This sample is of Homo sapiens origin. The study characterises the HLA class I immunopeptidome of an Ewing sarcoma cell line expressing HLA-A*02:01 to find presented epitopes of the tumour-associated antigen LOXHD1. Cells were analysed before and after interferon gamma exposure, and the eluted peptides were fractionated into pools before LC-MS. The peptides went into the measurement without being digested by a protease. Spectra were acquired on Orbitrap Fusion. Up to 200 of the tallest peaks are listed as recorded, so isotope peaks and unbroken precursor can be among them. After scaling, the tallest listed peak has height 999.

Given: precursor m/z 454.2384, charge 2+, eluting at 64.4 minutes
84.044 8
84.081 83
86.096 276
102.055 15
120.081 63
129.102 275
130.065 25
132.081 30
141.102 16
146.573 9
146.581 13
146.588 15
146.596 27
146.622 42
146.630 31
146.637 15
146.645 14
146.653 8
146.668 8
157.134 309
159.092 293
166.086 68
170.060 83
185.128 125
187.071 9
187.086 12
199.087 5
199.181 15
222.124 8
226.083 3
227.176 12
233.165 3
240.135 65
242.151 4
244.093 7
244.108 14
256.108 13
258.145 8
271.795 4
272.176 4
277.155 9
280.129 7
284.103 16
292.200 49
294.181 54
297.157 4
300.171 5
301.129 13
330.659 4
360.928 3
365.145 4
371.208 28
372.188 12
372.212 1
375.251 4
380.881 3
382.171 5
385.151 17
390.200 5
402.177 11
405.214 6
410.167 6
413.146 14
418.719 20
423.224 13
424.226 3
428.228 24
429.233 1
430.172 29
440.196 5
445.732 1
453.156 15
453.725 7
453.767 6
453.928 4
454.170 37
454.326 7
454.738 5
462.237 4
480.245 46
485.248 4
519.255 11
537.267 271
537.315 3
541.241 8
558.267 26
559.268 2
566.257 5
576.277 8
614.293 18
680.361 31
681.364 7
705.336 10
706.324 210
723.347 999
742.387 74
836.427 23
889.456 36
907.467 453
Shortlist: {"ALWGGEKF": "99%"}
Mods: none
Theoretical neutral mass: 906.4600 Da
Backbone bonds with an ion: 7 of 7
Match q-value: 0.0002
Precursor neutral mass: 906.462 Da
Matched peaks: y1+ 166.09, y2+ 294.18, y3+ 423.22, y4+ 480.25, y5+ 537.27, y6+ 723.35, y7+ 836.43, y7++ 418.72, b2+ 185.13, b3+ 371.21, b4+ 428.23, b5+ 485.25, b6+ 614.29, b7+ 742.39, y2-NH3+ 277.16, y3-H2O+ 405.21, y4-H2O+ 462.24, y5-H2O+ 519.26, y6-H2O+ 705.34, y6-NH3+ 706.32, a2+ 157.13, p+ 907.47, internal-GE 187.07, internal-GGE-H2O 226.08, internal-EK-H2O 240.14, internal-GGE 244.09, internal-WG 244.11, internal-EK 258.15, internal-LW-CO 272.18, internal-LW 300.17, internal-WGG 301.13, internal-GGEK 372.19, internal-WGGE 430.17, immonium E-H2O 84.04, immonium K-NH3 84.08, immonium L/I 86.10, immonium E 102.06, immonium F 120.08, immonium W 159.09, b3+ isotope 372.21, y3+ isotope 424.23, b4+ isotope 429.23